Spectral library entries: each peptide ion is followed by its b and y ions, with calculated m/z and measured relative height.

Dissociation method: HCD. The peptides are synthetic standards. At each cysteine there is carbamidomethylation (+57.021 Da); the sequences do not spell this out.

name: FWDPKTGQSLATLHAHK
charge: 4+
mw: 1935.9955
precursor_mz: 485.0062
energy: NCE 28
# mass/charge  Abundance  label
147.113  80  y1
246.638  20  y4(2+)
284.172  80  y2
303.180  20  y5(2+)
334.155  230  b2
353.703  40  y6(2+)
355.209  70  y3
389.222  70  y7(2+)
445.764  30  y8(2+)
449.182  240  b3
464.597  50  y13(3+)
489.280  50  y9(2+)
492.268  130  y4
496.948  1000  y14(3+)
535.290  150  y15(3+)
581.820  60  y11(2+)
597.316  110  y16(3+)
597.637  120  b16(3+)
605.352  80  y5
632.344  270  y12(2+)
696.391  70  y13(2+)
706.399  150  y6
744.918  180  y14(2+)
777.437  240  y7
827.423  20  b15(2+)
890.521  30  y8
977.553  40  y9

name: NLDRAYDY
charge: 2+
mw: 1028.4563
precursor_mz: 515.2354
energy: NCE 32
# mass/charge  Abundance  label
182.081  830  y1
228.134  80  b2
297.108  330  y2
343.161  20  b3
460.171  20  y3
499.262  130  b4
570.299  150  b5
687.310  150  y5
733.363  220  b6
802.337  1000  y6
848.390  580  b7
915.421  170  y7

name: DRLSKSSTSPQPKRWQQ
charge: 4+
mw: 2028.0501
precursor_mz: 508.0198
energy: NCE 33
# mass/charge  Abundance  label
147.076  615  y1
272.135  231  b2
300.677  77  b5(2+)
344.193  577  b6(2+)
356.530  38  y8(3+)
385.219  192  b3
387.709  115  b7(2+)
421.735  346  y6(2+)
438.233  77  b8(2+)
448.234  38  y11(3+)
472.251  885  b4
477.244  115  y12(3+)
481.749  308  b9(2+)
523.622  77  b14(3+)
530.275  154  b10(2+)
534.291  692  y8(2+)
577.807  577  y9(2+)
585.648  77  b15(3+)
594.304  115  b11(2+)
600.346  808  b5
617.315  231  y4
628.331  923  y10(2+)
671.847  846  y11(2+)
687.378  77  b6
715.363  1000  y12(2+)
745.410  115  y5
842.463  1000  y6
962.490  77  b9
970.522  38  y7
1067.574  115  y8

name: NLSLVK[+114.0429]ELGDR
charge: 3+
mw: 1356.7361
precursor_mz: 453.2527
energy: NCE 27
# mass/charge  Abundance  label
175.119  240  y1
228.134  550  b2
315.166  110  b3
347.167  1000  y3
416.220  490  y6(2+)
428.250  100  b4
460.251  720  y4
465.754  720  y7(2+)
522.296  290  y8(2+)
565.812  650  y9(2+)
589.294  890  y5
622.354  380  y10(2+)
831.432  670  y6
930.500  390  y7

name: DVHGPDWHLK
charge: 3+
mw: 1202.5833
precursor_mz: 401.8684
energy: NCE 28
# mass/charge  Abundance  label
147.113  348  y1
199.132  151  y3(2+)
205.095  15  b4(2+)
215.103  91  b2
260.197  485  y2
292.171  712  y4(2+)
352.162  636  b3
397.256  621  y3
398.211  227  y6(2+)
409.183  242  b4
426.722  530  y7(2+)
472.704  45  b8(2+)
495.251  1000  y8(2+)
506.236  76  b5
583.335  303  y4
621.263  561  b6
698.362  394  y5
795.415  167  y6
807.342  61  b7
852.436  333  y7

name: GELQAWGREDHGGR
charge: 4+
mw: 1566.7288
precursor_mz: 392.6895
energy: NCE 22
# mass/charge  Abundance  label
175.119  10  y1
187.071  300  b2
213.614  30  y4(2+)
271.128  30  y5(2+)
289.162  40  y3
295.142  40  y8(3+)
300.155  30  b3
357.169  70  y9(3+)
380.848  380  y10(3+)
413.699  10  y7(2+)
423.534  270  y11(3+)
426.221  90  y4
442.210  130  y8(2+)
461.229  1000  y12(3+)
535.250  240  y9(2+)
570.768  980  y10(2+)
571.765  160  b10(2+)
634.798  170  y11(2+)

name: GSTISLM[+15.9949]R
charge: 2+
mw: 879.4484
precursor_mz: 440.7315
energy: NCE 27
# mass/charge  Abundance  label
145.061  50  b2
175.119  40  y1
246.108  70  b3
318.181  50  y5(2+)
322.154  50  y2
359.193  10  b4
368.705  20  y6(2+)
435.238  120  y3
522.270  1000  y4
635.354  280  y5
736.402  100  y6

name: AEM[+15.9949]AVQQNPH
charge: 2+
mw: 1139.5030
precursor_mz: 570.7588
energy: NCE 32
# mass/charge  Abundance  label
156.077  490  y1
201.087  440  b2
253.130  1000  y2
348.122  830  b3
367.172  310  y3
419.159  520  b4
470.719  160  y8(2+)
495.231  370  y4
518.228  140  b5
623.290  480  y5
722.358  860  y6
793.395  950  y7
940.431  260  y8

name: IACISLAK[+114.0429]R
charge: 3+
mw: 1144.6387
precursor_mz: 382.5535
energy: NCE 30
# mass/charge  Abundance  label
175.119  210  y1
185.128  150  b2
244.651  20  y3(2+)
301.193  30  y4(2+)
345.159  230  b3
417.257  240  y2
458.243  30  b4
481.266  20  y7(2+)
488.294  720  y3
545.275  30  b5
601.378  340  y4
688.410  1000  y5
801.494  370  y6

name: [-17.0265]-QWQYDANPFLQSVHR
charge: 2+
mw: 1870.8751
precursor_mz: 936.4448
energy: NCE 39
# mass/charge  Abundance  label
175.119  540  y1
298.119  560  b2
312.178  170  y2
426.177  950  b3
498.278  260  y4
626.337  200  y5
739.421  250  y6
886.489  160  y7
983.542  1000  y8
1097.585  260  y9
1168.622  210  y10
1283.649  260  y11
1446.712  170  y12

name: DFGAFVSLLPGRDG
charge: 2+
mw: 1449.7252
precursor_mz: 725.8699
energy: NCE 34
# mass/charge  Abundance  label
263.103  260  b2
320.124  700  b3
347.167  10  y3
391.161  380  b4
404.189  40  y4
501.242  1000  y5
538.230  130  b5
614.326  340  y6
637.298  40  b6
724.330  10  b7
727.410  180  y7
814.442  760  y8
913.510  390  y9
1060.579  280  y10
1131.616  30  y11
1188.637  70  y12

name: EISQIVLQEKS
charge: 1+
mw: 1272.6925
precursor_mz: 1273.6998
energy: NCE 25
# mass/charge  Abundance  label
234.145  50  y2
243.134  30  b2
330.166  20  b3
363.187  60  y3
458.225  380  b4
491.246  440  y4
571.309  670  b5
604.330  920  y5
670.377  1000  b6
703.398  570  y6
783.461  590  b7
816.483  190  y7
911.520  460  b8
944.541  70  y8
1031.573  290  y9
1040.562  650  b9
1144.657  30  y10
1168.657  200  b10